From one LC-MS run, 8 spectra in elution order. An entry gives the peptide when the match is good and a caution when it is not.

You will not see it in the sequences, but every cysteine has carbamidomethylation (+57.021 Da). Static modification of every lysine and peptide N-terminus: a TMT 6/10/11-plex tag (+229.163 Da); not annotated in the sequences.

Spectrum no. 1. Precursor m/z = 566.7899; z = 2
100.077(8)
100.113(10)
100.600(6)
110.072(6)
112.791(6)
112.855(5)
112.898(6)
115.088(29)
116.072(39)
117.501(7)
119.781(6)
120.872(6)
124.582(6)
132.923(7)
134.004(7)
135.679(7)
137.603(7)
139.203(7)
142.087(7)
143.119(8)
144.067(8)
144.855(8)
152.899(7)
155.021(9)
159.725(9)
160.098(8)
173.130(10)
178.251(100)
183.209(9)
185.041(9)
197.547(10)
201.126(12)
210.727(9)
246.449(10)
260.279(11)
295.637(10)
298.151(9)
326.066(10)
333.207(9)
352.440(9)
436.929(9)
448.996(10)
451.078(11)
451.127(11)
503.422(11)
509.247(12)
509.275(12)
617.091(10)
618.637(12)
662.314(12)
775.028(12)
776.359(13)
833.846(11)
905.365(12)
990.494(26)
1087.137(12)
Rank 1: none found

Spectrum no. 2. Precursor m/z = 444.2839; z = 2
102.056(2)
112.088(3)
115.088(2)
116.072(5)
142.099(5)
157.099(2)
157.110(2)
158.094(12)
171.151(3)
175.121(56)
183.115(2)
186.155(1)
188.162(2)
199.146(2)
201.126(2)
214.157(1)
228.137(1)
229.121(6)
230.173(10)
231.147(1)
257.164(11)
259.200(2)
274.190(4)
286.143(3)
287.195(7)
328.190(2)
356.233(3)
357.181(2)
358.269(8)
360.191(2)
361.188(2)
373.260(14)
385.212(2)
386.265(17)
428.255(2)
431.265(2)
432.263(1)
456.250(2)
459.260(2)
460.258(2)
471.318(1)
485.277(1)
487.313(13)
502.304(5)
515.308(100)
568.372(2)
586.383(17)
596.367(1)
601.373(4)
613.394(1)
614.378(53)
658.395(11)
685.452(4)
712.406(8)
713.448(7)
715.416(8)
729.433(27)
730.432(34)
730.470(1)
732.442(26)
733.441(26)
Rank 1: no peptide assigned

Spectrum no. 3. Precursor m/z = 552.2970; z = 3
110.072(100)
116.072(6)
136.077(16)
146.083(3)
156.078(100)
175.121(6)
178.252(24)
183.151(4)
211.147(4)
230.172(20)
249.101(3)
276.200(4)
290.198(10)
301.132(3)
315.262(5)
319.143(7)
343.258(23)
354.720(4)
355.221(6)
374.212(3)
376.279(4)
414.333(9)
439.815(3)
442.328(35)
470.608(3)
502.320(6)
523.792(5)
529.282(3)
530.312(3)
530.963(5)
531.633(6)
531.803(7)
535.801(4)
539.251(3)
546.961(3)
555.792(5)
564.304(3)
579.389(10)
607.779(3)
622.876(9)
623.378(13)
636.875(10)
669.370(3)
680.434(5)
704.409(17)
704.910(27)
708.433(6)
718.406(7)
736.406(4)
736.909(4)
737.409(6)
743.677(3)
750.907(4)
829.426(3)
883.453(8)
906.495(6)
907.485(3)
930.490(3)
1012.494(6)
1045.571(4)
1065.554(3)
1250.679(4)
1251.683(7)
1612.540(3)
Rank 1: unknown

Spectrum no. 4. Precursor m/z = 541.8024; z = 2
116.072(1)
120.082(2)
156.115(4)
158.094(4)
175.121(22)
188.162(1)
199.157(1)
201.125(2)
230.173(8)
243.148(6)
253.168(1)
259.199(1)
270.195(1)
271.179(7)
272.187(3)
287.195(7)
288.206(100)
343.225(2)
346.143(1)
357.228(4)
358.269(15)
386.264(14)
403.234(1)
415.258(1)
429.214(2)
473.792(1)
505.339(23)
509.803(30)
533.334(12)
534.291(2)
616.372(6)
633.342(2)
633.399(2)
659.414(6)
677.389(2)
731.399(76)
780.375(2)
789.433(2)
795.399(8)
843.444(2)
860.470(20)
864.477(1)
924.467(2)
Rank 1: GVFM(+15.99)DIR (probable, 90%)
Mass error: +10.1 ppm
Bonds covered: 6 of 6
Protein's organism: Desulfitobacterium hafniense
Residues whose order the peaks leave open: none
Assignments: 175.12 -> y1 | 288.21 -> y2 | 403.23 -> y3 | 287.20 -> b1 | 386.26 -> b2 | 533.33 -> b3 | 795.40 -> b5 | 158.09 -> y1-NH3 | 270.20 -> y2-H2O | 271.18 -> y2-NH3 | 633.34 -> y5-CH4SO | 616.37 -> b4-CH4SO | 731.40 -> b5-CH4SO | 259.20 -> a1 | 358.27 -> a2 | 505.34 -> a3 | 509.80 -> parent-CH4SO^2 | 120.08 -> immonium F | 230.17 -> tag ion

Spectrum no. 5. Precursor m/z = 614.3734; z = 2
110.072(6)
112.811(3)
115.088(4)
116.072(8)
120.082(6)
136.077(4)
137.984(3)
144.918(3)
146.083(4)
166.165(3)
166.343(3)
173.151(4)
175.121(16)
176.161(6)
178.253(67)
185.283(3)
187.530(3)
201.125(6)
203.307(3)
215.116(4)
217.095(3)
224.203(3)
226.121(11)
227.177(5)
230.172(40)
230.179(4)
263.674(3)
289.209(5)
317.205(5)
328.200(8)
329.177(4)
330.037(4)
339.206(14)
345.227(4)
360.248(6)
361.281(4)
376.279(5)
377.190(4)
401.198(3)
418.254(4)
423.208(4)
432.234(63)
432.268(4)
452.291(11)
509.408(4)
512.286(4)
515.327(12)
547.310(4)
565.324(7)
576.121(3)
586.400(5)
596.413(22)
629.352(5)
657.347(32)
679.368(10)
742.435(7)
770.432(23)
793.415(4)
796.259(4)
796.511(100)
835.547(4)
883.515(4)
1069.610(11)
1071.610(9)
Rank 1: SDPQLILGR (favoured, 80%)
Assignments: 175.12 -> y1 | 345.23 -> y3 | 796.51 -> y7 | 317.21 -> b1 | 432.23 -> b2 | 657.35 -> b4 | 770.43 -> b5 | 883.52 -> b6 | 215.12 -> y2-NH3 | 328.20 -> y3-NH3 | 289.21 -> a1 | 629.35 -> a4 | 742.44 -> a5 | 226.12 -> internal PQ | 227.18 -> internal LI | 339.21 -> internal PQL | 452.29 -> internal PQLI | 230.17 -> tag ion

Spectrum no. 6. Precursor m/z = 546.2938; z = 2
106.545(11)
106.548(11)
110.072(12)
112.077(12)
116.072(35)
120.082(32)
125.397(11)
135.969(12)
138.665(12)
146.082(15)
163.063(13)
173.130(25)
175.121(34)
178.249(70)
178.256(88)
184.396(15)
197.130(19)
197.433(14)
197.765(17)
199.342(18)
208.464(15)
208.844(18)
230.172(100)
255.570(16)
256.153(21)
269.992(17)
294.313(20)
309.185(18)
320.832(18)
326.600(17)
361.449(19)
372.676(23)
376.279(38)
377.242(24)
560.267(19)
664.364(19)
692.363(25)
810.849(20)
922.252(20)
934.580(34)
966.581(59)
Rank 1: unknown

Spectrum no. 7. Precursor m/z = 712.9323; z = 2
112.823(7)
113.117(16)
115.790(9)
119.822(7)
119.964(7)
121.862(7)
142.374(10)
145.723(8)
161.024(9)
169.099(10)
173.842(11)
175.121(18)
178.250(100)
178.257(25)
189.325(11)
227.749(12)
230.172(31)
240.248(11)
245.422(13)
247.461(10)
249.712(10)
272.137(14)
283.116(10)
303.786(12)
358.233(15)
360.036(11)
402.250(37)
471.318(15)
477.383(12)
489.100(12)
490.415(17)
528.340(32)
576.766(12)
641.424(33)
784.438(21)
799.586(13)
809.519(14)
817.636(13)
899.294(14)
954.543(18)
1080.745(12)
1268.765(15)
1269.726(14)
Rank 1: QLGLPAVDLNR (probable, 90%)
Mass error: +10.6 ppm
Bonds covered: 7 of 10
Protein's organism: Desulfitobacterium hafniense
Residues whose order the peaks leave open: P5-A6, V7-D8, L9-N10
Assignments: 175.12 -> y1 | 402.25 -> y3 | 784.44 -> y7 | 954.54 -> y9 | 358.23 -> b1 | 471.32 -> b2 | 528.34 -> b3 | 641.42 -> b4 | 809.52 -> b6 | 272.14 -> y2-NH3 | 230.17 -> tag ion

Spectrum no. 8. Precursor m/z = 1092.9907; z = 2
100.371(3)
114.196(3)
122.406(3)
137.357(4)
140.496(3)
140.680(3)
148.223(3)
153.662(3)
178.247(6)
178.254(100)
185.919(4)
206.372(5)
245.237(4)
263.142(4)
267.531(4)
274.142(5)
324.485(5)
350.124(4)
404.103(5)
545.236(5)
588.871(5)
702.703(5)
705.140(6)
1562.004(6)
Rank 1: not identified

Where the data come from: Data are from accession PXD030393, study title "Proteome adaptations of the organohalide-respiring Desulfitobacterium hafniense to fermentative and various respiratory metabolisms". Sample species: Desulfitobacterium hafniense DCB-2. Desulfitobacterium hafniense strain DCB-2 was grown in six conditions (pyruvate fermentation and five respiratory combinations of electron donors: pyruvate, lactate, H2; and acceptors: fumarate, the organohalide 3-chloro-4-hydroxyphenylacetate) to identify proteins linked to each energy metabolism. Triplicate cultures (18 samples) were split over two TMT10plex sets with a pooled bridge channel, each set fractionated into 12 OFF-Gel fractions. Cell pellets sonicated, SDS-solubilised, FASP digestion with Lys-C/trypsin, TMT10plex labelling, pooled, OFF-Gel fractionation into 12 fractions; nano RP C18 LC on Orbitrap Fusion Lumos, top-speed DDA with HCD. Sample details: strain: DCB-2; material: cells; extract: OFF-Gel peptide fraction; fraction: 08. The digest was prepared with trypsin. The instrument was Orbitrap Fusion Lumos, and the fragmentation method was HCD.